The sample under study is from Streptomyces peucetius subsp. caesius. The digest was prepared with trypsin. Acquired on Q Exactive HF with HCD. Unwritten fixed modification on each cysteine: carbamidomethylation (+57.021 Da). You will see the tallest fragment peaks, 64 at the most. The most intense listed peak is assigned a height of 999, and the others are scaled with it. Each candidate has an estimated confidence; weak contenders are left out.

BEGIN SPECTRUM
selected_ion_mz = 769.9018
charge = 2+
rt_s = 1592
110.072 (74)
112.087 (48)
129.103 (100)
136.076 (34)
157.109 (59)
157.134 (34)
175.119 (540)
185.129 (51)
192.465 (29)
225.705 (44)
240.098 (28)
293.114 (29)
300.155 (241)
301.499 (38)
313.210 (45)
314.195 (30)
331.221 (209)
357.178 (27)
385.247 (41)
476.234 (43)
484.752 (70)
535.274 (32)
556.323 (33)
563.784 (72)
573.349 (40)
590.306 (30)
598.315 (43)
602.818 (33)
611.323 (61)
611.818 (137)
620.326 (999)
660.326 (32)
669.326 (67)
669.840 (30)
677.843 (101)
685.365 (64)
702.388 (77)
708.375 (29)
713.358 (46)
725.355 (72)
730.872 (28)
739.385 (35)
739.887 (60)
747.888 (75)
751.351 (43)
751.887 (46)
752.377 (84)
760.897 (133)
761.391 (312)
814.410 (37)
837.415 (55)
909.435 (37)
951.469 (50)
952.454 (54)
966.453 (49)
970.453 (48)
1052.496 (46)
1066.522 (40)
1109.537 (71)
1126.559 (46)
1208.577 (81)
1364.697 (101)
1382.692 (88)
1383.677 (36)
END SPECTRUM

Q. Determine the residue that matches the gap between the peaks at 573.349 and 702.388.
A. They sit 129.039 apart, and that matches glutamate (E) (residue mass 129.043).

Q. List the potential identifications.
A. LADIGTHEELERR
Chance of being right: 99%

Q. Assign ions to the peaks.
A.
  110.072 immonium H
  112.087 immonium R-NH3
  157.109 y1-H2O
  157.134 a2
  175.119 y1
  185.129 b2
  300.155 b3
  313.210 y2-H2O
  314.195 y2-NH3
  331.221 y2
  357.178 int. ADIG
  476.234 y7-NH3++
  484.752 y7++
  535.274 y8++
  556.323 y4-NH3
  563.784 y9++
  573.349 y4
  611.323 y10-H2O++
  611.818 y10-NH3++
  620.326 y10++
  669.326 y11-NH3++
  677.843 y11++
  685.365 y5-NH3
  702.388 y5
  708.375 b7
  713.358 y12++
  760.897 precursor-H2O++
  761.391 precursor-NH3++
  814.410 y6-NH3
  837.415 b8
  951.469 y7-NH3
  966.453 b9
  1109.537 y9-NH3
  1126.559 y9
  1208.577 b11
  1364.697 b12

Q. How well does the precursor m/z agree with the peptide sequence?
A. Against the calculated m/z of 769.8997, the error is +2.7 ppm.

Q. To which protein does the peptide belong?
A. ABC transporter ATP-binding protein/permease (OGH68_12480, A0ABY6I5E4), residues 551 to 563.

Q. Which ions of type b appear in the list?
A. b2, b3, b7, b8, b9, b11 and b12.